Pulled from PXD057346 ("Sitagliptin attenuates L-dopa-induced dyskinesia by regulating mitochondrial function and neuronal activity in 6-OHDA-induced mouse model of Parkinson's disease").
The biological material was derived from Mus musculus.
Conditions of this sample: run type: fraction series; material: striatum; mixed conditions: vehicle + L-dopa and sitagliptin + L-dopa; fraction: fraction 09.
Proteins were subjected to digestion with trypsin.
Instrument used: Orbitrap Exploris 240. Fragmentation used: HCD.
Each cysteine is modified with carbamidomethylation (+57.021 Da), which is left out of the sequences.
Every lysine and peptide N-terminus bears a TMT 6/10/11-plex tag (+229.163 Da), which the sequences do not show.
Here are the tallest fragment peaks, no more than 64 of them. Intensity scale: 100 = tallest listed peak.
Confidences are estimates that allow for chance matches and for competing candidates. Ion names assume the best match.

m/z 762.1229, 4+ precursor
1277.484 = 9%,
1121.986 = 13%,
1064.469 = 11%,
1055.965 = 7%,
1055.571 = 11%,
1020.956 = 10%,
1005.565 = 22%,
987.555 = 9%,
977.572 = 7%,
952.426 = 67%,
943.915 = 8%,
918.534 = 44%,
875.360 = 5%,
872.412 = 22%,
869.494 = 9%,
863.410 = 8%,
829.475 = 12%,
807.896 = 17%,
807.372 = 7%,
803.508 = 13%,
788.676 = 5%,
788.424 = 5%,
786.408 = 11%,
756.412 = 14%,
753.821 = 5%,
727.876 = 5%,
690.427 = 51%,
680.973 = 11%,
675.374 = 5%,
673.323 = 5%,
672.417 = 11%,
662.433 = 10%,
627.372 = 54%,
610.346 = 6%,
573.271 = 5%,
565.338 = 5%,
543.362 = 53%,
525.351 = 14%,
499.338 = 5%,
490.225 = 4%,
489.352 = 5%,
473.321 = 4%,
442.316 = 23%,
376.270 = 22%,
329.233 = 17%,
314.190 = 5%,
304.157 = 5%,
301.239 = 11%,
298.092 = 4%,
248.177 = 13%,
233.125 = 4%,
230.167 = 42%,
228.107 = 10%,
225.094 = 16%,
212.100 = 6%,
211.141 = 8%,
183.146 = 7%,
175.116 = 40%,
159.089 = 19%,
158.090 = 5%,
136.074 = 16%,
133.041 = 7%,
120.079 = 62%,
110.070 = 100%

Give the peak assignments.
y1 +R = 175.12; y2 +E = 304.16; y5 +PLL = 627.37; y5^2 = 314.19; y6 +E = 756.41; y7 +L = 869.49; y8 +W = 1055.57; y11^2 +NER = 727.88; y12^2 +C = 807.90; y13^2 +E = 872.41; y14^2 +C = 952.43; y15^2 +H = 1020.96; y15^3 = 680.97; y16^2 +S = 1064.47; y17^2 +D = 1121.99; b1 +V = 329.23; b2 +L = 442.32; b3 +T = 543.36; b4 +F = 690.43; b5 +L = 803.51; b6 +D = 918.53; b7 +S = 1005.57; y1-17 = 158.09; y5-17 = 610.35; y13-18^2 = 863.41; y14-17^2 = 943.92; y16-17^2 = 1055.97; b3-18 = 525.35; b4-18 = 672.42; b7-18 = 987.56; a1 = 301.24; a4 = 662.43; a7 = 977.57; PL-28 internal = 183.15; PL internal = 211.14; SH internal = 225.09; HC internal = 298.09; immonium H = 110.07; immonium F = 120.08; immonium C(cam) = 133.04; immonium W = 159.09; whole tag = 230.17

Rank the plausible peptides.
VLTFLDSHCECNERWLEPLLER (near certain)

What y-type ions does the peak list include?
y1, y2, y5, y6, y7, y8, y11, y12, y13, y14, y15, y16 and y17.

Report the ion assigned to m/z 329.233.
m/z 329.233 is assigned as b1, that is, the first residue (V), charge 1+.

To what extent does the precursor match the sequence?
From the calculated m/z, 762.1336, an error of -14.0 ppm follows.

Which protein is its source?
Polypeptide N-acetylgalactosaminyltransferase 2 (Galnt2, Q6PB93), residues 218 to 239.